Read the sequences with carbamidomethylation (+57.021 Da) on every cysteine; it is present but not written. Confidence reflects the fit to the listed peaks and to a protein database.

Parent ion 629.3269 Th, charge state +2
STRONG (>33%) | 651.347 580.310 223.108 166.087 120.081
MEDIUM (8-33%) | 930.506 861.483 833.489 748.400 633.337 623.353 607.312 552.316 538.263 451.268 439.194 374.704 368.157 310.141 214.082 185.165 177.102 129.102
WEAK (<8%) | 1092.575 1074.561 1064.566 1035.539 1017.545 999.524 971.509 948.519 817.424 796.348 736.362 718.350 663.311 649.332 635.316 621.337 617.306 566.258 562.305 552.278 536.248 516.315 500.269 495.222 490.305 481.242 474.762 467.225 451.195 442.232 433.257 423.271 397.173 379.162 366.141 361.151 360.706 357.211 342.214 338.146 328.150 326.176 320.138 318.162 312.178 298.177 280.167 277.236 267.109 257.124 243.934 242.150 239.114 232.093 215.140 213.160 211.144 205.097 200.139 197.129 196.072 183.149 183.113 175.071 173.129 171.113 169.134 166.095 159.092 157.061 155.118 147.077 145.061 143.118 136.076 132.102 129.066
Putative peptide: IVTHEAPISSGF
Reliability: very high, 99%
Mods: none
Molecular formula: C57H88N14O18
Calculated mass: 1256.6401 Da
Bonds covered: 9 of 11
From protein: 2-oxoisovalerate dehydrogenase subunit beta, mitochondrial (bckd-1b, Q93619)
Organism: Caenorhabditis elegans
Neutral mass: 1256.639 Da
Stretches of unproven order: I1-V2, T3-H4
Fragment annotation:
120.081 → imm F
145.061 → int SG
147.077 → int SS-CO
157.061 → int SS-H2O
166.087 → y1
175.071 → int SS
183.149 → int PI-CO
185.165 → a2
205.097 → y2-H2O
211.144 → int PI
213.160 → b2
214.082 → int SSG-H2O
223.108 → y2
232.093 → int SSG
239.114 → int TH
267.109 → int HE
280.167 → int PIS-H2O
298.177 → int PIS
310.141 → y3
320.138 → int HEA-H2O
326.176 → b6(2+)
338.146 → int HEA
368.157 → int THE
374.704 → b7(2+)
379.162 → y4-H2O
397.173 → y4
423.271 → a4
433.257 → b4-H2O
439.194 → int THEA
442.232 → int PISSG
451.268 → b4
467.225 → int VTHE
474.762 → b9(2+)
552.316 → a5
562.305 → b5-H2O
580.310 → b5
607.312 → y6
623.353 → a6
633.337 → b6-H2O
651.347 → b6
748.400 → b7
833.489 → a8
861.483 → b8
930.506 → b9-H2O
948.519 → b9
1017.545 → b10-H2O
1074.561 → b11-H2O
1092.575 → b11

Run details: The sample was obtained from Caenorhabditis elegans. The sample: strain: syp-4::ha(ie29); gfp::cosa-1(meIs8); genotype: HA-tagged SYP-4, GFP-tagged COSA-1; material: meiotic nuclei from germline; time: young adult (48 hours after L1); medium: peptone-enriched nematode growth medium with E. coli OP50; treatment: bait: anti-HA antibody (SYP-4::HA); extract: anti-HA immunoprecipitation, in-gel digestion. Cleaved with chymotrypsin.